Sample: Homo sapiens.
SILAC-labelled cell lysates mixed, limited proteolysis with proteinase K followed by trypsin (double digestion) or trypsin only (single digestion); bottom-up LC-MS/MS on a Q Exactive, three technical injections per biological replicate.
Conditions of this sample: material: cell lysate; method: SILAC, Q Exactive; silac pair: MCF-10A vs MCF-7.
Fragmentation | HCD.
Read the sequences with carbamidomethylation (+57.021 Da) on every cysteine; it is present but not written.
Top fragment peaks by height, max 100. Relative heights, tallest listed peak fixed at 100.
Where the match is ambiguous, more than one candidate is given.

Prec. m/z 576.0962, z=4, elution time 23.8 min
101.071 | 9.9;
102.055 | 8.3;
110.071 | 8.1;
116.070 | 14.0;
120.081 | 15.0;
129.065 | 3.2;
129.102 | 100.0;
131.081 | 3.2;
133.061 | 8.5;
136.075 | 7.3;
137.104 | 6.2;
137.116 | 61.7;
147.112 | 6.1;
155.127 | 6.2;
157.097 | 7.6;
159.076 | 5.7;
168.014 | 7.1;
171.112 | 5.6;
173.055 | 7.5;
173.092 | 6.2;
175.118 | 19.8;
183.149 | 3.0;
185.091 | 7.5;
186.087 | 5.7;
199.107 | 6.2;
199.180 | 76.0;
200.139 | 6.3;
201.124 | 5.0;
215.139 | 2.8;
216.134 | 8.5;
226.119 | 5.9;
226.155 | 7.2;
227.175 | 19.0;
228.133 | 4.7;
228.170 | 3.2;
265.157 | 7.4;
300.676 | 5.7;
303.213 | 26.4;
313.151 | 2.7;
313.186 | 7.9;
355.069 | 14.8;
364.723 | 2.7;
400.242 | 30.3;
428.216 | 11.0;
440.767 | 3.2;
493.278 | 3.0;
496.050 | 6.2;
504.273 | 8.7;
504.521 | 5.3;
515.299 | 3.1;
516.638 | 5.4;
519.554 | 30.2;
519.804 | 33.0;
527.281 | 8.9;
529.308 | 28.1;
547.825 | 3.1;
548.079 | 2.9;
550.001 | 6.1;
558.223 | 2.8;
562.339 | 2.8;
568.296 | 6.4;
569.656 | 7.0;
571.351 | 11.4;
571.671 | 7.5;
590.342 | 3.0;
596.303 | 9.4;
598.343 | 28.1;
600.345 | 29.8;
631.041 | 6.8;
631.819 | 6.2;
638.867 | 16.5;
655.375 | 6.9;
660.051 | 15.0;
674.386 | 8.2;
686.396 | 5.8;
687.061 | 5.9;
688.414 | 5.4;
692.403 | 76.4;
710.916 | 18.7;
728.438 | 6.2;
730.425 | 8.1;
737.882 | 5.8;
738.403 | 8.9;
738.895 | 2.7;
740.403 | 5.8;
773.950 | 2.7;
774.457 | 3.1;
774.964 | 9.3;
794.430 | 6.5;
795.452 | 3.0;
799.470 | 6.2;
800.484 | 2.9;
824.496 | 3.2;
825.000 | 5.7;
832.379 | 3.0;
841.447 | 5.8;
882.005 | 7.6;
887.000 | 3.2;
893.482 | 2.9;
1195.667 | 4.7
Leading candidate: ILPSKDVKPKPIADAKAPEKR
Reliability: very strong
Not ruled out: -
Molecular formula: C104H181N29O29; Theoretical neutral mass: 2300.3580 Da; Mass error: -1.0 ppm; Backbone bonds with an ion: 16 of 20; Observed mass: 2300.356 Da; Order taken from the database: P9-K10, P11-I12, A13-D14, P18-E19
Assignments:
ion	m/z
Imm-E	102.055
y1	175.118
a2	199.180
b2	227.175
y4^2	265.157
y5^2	300.676
y2	303.213
int PSK	313.186
y6^2	364.723
y7^2	400.242
int PSKD	428.216
y9^2	493.278
y19^4	519.554
y19^4+i	519.804
int PSKDV	527.281
y4	529.308
y20^4	547.825
y20^4+i	548.079
y15^3	550.001
y11^2	598.343
y5	600.345
y17^3	631.041
int PSKDVK	655.375
y18^3	660.051
y19^3	692.403
y13^2	710.916
y6	728.438
y14^2	774.964
y7	799.470
y15^2	824.496
y15^2+i	825.000
y16^2	882.005
y11	1195.667